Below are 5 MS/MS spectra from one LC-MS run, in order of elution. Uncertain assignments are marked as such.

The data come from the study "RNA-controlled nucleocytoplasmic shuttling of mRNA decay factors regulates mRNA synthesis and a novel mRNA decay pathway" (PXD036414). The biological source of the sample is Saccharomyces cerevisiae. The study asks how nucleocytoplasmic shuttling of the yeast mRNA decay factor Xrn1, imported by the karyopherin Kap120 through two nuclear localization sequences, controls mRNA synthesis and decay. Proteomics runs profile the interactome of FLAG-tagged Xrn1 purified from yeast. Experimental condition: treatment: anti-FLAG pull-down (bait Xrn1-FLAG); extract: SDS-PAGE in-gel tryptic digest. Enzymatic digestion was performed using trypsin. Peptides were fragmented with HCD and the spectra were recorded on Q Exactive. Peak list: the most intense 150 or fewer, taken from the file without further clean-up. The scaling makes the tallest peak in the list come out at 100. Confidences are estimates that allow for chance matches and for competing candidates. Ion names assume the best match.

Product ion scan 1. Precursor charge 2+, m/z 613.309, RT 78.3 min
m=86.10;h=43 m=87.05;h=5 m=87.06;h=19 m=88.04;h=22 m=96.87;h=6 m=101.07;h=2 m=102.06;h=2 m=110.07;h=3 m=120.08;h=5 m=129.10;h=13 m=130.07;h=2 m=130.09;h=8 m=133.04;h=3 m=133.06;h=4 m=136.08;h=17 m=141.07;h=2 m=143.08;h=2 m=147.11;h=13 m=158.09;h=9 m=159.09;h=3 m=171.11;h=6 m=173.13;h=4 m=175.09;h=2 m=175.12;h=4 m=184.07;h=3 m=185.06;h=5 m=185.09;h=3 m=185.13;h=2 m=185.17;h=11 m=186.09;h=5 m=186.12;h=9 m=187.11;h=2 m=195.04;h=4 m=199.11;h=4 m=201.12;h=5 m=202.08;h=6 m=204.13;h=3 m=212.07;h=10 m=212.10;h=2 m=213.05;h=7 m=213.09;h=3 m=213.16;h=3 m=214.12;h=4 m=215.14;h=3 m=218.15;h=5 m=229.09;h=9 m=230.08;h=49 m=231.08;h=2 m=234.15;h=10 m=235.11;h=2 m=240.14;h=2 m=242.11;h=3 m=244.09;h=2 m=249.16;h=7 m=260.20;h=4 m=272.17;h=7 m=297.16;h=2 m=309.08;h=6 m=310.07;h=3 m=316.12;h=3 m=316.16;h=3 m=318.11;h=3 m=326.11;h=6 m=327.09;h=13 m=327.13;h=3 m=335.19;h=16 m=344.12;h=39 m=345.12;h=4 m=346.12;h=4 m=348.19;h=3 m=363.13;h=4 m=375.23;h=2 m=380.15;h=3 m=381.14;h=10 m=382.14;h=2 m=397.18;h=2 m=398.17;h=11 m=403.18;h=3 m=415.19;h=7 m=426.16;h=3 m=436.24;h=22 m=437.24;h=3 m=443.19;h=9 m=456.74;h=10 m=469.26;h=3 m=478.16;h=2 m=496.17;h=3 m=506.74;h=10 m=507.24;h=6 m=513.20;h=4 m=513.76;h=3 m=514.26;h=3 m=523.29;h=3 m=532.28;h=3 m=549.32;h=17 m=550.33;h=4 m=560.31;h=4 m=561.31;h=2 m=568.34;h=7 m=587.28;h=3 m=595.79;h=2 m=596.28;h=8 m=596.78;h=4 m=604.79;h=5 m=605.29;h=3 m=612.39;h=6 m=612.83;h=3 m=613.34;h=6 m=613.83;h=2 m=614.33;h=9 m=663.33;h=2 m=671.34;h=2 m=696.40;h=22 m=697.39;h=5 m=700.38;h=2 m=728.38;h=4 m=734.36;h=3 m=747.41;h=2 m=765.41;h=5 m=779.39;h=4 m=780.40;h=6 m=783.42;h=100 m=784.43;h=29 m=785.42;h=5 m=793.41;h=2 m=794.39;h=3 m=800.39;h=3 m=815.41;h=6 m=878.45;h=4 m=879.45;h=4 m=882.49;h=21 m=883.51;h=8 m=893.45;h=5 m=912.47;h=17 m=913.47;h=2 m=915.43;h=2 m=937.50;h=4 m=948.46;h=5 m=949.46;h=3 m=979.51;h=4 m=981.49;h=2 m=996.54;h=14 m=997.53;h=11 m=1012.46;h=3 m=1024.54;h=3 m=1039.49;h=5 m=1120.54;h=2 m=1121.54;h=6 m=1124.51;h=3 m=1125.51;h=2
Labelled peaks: 147.11 (y1) | 234.15 (y2) | 335.19 (y3) | 436.24 (y4) | 549.32 (y5) | 696.40 (y6) | 783.42 (y7) | 882.49 (y8) | 996.54 (y9) | 230.08 (b2) | 344.12 (b3) | 443.19 (b4) | 129.10 (y1-H2O) | 130.09 (y1-NH3) | 765.41 (y7-H2O) | 979.51 (y9-NH3) | 212.07 (b2-H2O) | 213.05 (b2-NH3) | 326.11 (b3-H2O) | 327.09 (b3-NH3) | 426.16 (b4-NH3) | 513.20 (b5-NH3) | 87.06 (a1) | 202.08 (a2) | 316.12 (a3) | 415.19 (a4) | 604.79 (parent-NH3²⁺) | 186.12 (internal-NV-CO) | 187.11 (internal-VS) | 214.12 (internal-NV) | 215.14 (internal-LT) | 235.11 (internal-SF) | 348.19 (internal-SFL) | 86.10 (immonium L/I) | 120.08 (immonium F) | 231.08 (b2 M+1) | 345.12 (b3 M+1) | 437.24 (y4 M+1) | 550.33 (y5 M+1) | 605.29 (parent-NH3²⁺ M+1) | 697.39 (y6 M+1) | 784.43 (y7 M+1)
Peptide call: NN(deam)NVSFLTTSK
Estimated confidence: low, 60%
Lower-ranked matches: N(deam)NNVSFLTTSK, very low, 35%

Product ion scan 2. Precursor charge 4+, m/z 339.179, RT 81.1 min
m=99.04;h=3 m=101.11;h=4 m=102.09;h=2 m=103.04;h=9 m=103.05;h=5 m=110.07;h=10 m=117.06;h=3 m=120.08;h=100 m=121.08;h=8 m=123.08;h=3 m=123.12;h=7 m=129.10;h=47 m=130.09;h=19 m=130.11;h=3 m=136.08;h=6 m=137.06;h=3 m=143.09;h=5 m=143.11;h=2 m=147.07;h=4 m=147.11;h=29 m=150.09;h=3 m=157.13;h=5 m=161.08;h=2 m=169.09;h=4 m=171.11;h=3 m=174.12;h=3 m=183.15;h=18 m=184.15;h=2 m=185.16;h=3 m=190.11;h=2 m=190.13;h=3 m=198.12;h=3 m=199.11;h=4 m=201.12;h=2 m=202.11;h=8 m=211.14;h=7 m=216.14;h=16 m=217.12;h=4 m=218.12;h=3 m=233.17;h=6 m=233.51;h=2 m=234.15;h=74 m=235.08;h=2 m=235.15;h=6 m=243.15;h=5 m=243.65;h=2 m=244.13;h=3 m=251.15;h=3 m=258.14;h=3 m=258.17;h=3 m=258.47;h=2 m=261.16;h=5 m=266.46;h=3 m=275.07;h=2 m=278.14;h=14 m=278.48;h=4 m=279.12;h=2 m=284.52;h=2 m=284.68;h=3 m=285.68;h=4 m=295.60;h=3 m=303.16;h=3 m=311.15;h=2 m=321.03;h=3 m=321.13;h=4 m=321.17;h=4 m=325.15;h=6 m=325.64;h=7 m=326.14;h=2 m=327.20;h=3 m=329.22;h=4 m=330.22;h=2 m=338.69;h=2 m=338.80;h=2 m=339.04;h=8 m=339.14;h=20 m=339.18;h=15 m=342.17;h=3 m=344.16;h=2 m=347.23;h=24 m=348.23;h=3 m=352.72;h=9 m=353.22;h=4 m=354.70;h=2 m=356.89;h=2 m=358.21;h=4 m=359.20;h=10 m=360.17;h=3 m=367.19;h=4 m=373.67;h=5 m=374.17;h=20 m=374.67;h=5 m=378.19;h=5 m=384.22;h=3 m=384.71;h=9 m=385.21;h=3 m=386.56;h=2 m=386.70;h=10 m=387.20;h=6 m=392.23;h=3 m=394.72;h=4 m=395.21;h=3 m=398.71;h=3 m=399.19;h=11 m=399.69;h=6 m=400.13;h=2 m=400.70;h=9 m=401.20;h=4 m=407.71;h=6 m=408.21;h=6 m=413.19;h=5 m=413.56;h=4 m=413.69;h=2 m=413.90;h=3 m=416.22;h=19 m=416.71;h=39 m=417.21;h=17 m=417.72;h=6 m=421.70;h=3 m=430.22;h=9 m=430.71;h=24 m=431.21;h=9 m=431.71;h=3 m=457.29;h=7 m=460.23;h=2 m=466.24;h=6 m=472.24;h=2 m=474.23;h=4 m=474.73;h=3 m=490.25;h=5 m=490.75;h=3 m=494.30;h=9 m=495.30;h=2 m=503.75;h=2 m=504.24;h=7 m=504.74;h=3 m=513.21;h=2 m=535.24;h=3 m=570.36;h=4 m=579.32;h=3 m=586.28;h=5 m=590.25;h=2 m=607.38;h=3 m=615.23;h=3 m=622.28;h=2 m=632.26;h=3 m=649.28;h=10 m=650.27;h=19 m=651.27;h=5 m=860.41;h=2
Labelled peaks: 147.11 (y1) | 234.15 (y2) | 347.23 (y3) | 174.12 (y3²⁺) | 494.30 (y4) | 607.38 (y5) | 352.72 (y6²⁺) | 413.56 (y10³⁺) | 400.13 (b3) | 513.21 (b4) | 650.27 (b5) | 325.64 (b5²⁺) | 374.17 (b6²⁺) | 860.41 (b7) | 430.71 (b7²⁺) | 504.24 (b8²⁺) | 129.10 (y1-H2O) | 130.09 (y1-NH3) | 216.14 (y2-H2O) | 217.12 (y2-NH3) | 329.22 (y3-H2O) | 586.28 (b5-CH4SO) | 632.26 (b5-H2O) | 421.70 (b7-H2O²⁺) | 235.08 (a2) | 622.28 (a5) | 339.18 (parent⁴⁺) | 183.15 (internal-PL-CO) | 201.12 (internal-LS) | 211.14 (internal-PL) | 233.17 (internal-LF-CO) | 251.15 (internal-HL) | 261.16 (internal-LF) | 358.21 (internal-PLF) | 535.24 (internal-M(ox)HLH) | 101.11 (immonium K) | 110.07 (immonium H) | 120.08 (immonium F) | 121.08 (immonium F M+1) | 130.11 (y1-H2O M+1) | 184.15 (internal-PL-CO M+1) | 235.15 (y2 M+1) | 326.14 (b5²⁺ M+1) | 330.22 (y3-H2O M+1) | 348.23 (y3 M+1) | 353.22 (y6²⁺ M+1) | 374.67 (b6²⁺ M+1) | 413.90 (y10³⁺ M+1) | 431.21 (b7²⁺ M+1) | 431.71 (b7²⁺ M+2) | 495.30 (y4 M+1) | 504.74 (b8²⁺ M+1) | 651.27 (b5 M+1)
Peptide call: N(deam)M(ox)HLHPLFLSK
Estimated confidence: high, 95%
Backbone bonds with an ion: 9 of 10

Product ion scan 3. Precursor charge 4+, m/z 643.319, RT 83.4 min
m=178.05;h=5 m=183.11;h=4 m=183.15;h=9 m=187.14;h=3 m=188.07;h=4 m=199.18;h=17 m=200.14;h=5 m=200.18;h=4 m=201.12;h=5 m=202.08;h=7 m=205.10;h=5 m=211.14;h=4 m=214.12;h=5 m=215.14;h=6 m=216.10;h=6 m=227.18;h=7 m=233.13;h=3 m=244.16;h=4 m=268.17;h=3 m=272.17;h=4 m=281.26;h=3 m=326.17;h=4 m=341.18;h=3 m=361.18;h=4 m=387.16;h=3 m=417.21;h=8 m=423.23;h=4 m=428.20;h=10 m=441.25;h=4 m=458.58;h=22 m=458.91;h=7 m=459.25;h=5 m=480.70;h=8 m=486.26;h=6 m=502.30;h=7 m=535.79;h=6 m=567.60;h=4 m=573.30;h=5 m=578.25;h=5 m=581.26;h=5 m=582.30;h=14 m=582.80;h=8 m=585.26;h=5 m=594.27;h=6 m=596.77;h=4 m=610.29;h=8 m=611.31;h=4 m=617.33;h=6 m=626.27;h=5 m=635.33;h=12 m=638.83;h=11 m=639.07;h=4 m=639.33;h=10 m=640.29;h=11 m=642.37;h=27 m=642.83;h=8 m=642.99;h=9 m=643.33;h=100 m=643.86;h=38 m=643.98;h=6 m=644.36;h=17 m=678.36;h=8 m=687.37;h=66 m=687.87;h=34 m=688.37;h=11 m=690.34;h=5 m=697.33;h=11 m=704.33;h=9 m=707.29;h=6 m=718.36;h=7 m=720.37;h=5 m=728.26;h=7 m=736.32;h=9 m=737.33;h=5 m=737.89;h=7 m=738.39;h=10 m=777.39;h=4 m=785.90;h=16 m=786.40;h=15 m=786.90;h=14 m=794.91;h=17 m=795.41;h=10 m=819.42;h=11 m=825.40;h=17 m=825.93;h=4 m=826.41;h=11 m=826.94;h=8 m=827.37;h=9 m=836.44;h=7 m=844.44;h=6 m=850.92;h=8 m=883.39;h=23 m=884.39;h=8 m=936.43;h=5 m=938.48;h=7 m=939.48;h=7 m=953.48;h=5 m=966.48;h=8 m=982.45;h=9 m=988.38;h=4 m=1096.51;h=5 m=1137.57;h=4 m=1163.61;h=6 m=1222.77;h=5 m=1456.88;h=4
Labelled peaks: 502.30 (y4) | 617.33 (y5) | 819.42 (y7) | 1163.61 (y10) | 582.30 (y10²⁺) | 638.83 (y11²⁺) | 687.37 (y12²⁺) | 458.58 (y12³⁺) | 737.89 (y13²⁺) | 794.91 (y14²⁺) | 844.44 (y15²⁺) | 736.32 (b6) | 883.39 (b7) | 982.45 (b8) | 1096.51 (b9) | 573.30 (y10-H2O²⁺) | 678.36 (y12-H2O²⁺) | 785.90 (y14-H2O²⁺) | 966.48 (y17-H2O²⁺) | 341.18 (b3-H2O) | 639.07 (parent-NH3⁴⁺) | 183.15 (internal-PL-CO) | 187.14 (internal-LT-CO) | 211.14 (internal-PL) | 214.12 (internal-VN) | 215.14 (internal-LT) | 216.10 (internal-NT) | 361.18 (internal-FVN) | 458.91 (y12³⁺ M+1) | 459.25 (y12³⁺ M+2) | 582.80 (y10²⁺ M+1) | 639.33 (y11²⁺ M+1) | 687.87 (y12²⁺ M+1) | 688.37 (y12²⁺ M+2) | 737.33 (b6 M+1) | 738.39 (y13²⁺ M+1) | 786.40 (y14-H2O²⁺ M+1) | 786.90 (y14-H2O²⁺ M+2) | 795.41 (y14²⁺ M+1) | 884.39 (b7 M+1)
Peptide call: TKEVM(diox)DFVNTPLTDKTTDEVVR
Estimated confidence: high, 85%
Backbone bonds with an ion: 10 of 21

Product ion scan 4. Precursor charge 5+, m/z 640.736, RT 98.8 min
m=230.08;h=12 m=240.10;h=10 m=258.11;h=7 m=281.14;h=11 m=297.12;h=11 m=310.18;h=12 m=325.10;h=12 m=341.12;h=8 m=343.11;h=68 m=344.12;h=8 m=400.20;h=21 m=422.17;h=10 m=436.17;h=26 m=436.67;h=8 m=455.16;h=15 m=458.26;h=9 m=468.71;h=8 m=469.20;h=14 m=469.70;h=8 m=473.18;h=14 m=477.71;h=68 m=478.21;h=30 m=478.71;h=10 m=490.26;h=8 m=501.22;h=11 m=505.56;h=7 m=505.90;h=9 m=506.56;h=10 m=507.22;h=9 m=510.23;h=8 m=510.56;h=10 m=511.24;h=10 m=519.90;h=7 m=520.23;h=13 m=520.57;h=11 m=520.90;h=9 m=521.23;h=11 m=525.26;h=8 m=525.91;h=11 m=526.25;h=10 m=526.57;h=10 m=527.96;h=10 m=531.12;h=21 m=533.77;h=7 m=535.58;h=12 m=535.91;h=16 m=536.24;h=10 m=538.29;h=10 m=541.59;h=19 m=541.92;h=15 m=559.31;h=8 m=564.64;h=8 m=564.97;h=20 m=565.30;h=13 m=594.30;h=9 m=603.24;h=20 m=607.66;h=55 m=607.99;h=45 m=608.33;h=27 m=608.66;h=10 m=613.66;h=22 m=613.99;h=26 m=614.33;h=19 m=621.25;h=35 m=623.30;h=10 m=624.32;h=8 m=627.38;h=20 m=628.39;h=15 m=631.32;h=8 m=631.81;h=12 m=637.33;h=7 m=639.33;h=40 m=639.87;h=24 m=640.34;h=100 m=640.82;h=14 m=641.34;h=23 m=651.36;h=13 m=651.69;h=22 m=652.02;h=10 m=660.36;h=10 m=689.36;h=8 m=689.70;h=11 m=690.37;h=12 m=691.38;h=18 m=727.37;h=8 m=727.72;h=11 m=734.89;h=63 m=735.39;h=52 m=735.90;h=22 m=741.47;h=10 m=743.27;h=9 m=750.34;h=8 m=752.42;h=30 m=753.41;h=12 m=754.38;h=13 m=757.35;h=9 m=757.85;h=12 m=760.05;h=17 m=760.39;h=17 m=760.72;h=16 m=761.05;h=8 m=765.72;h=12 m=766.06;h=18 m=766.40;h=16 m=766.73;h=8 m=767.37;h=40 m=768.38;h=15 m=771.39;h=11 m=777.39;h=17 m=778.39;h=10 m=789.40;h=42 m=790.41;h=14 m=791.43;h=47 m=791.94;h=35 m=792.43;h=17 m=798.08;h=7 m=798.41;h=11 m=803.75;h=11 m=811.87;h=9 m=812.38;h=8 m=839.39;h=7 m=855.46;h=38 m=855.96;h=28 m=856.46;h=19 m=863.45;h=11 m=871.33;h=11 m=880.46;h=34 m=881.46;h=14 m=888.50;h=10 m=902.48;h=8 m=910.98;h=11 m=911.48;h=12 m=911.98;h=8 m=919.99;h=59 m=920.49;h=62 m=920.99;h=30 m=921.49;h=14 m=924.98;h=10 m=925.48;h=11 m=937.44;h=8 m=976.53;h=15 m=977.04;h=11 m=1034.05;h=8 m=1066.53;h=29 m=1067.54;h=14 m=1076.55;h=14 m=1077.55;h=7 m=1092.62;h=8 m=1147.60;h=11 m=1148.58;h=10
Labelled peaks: none made
Peptide call: unknown

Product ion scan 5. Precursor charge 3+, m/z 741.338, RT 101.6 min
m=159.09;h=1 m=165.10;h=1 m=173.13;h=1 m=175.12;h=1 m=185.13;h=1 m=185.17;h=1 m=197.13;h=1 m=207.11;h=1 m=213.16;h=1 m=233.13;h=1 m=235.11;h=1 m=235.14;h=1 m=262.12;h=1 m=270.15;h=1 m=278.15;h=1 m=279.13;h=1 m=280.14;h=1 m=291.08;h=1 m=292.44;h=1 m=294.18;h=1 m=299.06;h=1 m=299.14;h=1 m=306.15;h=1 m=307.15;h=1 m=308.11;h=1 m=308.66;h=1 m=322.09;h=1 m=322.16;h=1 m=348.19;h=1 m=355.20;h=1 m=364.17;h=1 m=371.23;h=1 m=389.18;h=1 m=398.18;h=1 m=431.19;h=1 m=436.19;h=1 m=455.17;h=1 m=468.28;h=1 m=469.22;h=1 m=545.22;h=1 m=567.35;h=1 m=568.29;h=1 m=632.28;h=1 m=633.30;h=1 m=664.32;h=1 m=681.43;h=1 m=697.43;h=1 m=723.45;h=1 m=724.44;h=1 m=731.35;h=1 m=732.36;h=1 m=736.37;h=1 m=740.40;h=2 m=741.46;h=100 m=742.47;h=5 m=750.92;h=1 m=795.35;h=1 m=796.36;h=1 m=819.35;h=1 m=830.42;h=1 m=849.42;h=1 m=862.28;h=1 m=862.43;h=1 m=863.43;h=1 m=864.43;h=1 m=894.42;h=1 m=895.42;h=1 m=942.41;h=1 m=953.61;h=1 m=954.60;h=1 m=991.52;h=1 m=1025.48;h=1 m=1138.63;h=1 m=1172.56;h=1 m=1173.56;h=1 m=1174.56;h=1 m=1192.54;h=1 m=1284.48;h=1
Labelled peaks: 175.12 (y1) | 322.16 (y2) | 469.22 (y3) | 632.28 (y4) | 795.35 (y5) | 398.18 (y5²⁺) | 894.42 (y6) | 235.11 (b2) | 348.19 (b3) | 736.37 (b6) | 568.29 (y4-CH4SO) | 731.35 (y5-CH4SO) | 830.42 (y6-CH4SO) | 207.11 (a2) | 389.18 (internal-PYQ) | 732.36 (y5-CH4SO M+1) | 796.36 (y5 M+1) | 895.42 (y6 M+1)
Peptide call: YALPYQTVDDC(cam)VYYFM(ox)R picked at isotope +2
Estimated confidence: very high, 99%
Backbone bonds with an ion: 9 of 16